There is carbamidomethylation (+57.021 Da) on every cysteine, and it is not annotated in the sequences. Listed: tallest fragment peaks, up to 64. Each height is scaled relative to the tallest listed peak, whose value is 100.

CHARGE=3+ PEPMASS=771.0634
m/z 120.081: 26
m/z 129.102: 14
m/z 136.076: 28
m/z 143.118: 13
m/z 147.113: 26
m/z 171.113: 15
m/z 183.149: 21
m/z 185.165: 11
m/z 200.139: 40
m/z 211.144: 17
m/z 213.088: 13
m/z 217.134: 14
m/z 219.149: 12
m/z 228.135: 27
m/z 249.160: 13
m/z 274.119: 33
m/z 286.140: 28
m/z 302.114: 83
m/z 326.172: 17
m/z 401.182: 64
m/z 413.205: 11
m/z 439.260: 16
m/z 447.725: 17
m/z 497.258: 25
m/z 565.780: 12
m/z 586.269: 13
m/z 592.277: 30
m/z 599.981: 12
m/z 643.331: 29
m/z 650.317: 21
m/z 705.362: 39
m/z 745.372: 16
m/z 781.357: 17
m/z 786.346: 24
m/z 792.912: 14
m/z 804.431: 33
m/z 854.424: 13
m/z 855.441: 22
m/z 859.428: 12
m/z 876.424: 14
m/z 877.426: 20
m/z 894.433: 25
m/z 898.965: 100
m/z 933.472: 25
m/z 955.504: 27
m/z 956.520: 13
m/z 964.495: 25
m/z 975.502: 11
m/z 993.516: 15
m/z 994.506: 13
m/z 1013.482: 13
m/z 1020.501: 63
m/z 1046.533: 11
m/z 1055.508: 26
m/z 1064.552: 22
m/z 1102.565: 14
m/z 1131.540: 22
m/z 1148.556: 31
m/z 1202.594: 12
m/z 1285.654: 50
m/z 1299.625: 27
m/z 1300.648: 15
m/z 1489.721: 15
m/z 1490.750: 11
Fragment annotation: imm. F 120.081; y1-H2O 129.102; y1 147.113; a2 219.149; int. DAV 286.140; y10-H2O²⁺ 565.780; y5 592.277; y6 705.362; b7 781.357; y7 804.431; b8-H2O 876.424; b8-NH3 877.426; b8 894.433; y8 933.472; b9-H2O 975.502; b9 993.516; y9 1020.501; b10-H2O 1046.533; b10 1064.552; y10-NH3 1131.540; y10 1148.556; y12-H2O 1300.648; b14-H2O 1489.721
Hits:
- VFTM[+15.9949]ANTLVAVQSEVICDAVK | 99%
Mods: oxidation on M4 | Formula: C100H167N25O33S2 | Monoisotopic mass: 2310.1600 Da | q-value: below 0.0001

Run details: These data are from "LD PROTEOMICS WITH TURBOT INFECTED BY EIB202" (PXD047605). Organism: Scophthalmus maximus. Sample conditions: material: liver lipid droplets; time: 48 hours post-injection; treatment: PBS injection (control). Enzymatic digestion was performed using trypsin. Fragmentation was carried out by HCD, with Q Exactive HF as the instrument.